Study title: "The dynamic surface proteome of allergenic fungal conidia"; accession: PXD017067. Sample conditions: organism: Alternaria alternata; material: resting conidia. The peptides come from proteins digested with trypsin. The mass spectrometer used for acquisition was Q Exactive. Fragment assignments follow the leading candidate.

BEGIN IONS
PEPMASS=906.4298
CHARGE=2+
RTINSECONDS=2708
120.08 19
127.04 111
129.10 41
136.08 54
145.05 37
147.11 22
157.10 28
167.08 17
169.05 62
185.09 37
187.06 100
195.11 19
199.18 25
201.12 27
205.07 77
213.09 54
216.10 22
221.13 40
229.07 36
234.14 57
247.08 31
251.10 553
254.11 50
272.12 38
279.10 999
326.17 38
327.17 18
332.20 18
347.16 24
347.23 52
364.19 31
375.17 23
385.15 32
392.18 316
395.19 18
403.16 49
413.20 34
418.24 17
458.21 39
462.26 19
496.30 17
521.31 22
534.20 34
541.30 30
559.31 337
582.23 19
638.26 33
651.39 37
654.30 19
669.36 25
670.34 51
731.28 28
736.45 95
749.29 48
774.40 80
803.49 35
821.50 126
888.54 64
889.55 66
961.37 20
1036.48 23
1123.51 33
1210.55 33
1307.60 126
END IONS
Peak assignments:
129.10 y1-H2O
136.08 Imm-Y
147.11 y1
157.10 PS-CO internal
167.08 PS-H2O internal
185.09 PS internal
201.12 LS internal
213.09 PD internal
216.10 SQ internal
234.14 y2
251.10 a2
254.11 PSS-H2O internal
272.12 PSS internal
279.10 b2
326.17 PDL internal
347.23 y3
364.19 a3
392.18 b3
403.16 PSSM internal
413.20 PDLS internal
462.26 y4
534.20 PSSMM internal
541.30 y5-H2O
559.31 y5
654.30 y12++
669.36 y6-H2O
670.34 y6-NH3
774.40 y7
1036.48 y9
1123.51 y10
1210.55 y11
1307.60 y12
Peptide: DYLLPSSMMSQPDLSK - 99%
Modified residues: none
Elemental formula: C78H126N18O27S2
Mass error: -1.7 ppm
Bond coverage: 12 of 15
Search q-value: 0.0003
Source protein: 60S ribosomal protein (AA0117_g3753, A0A177DWF9)
Position in protein: 280-295
Precursor neutral mass: 1810.845 Da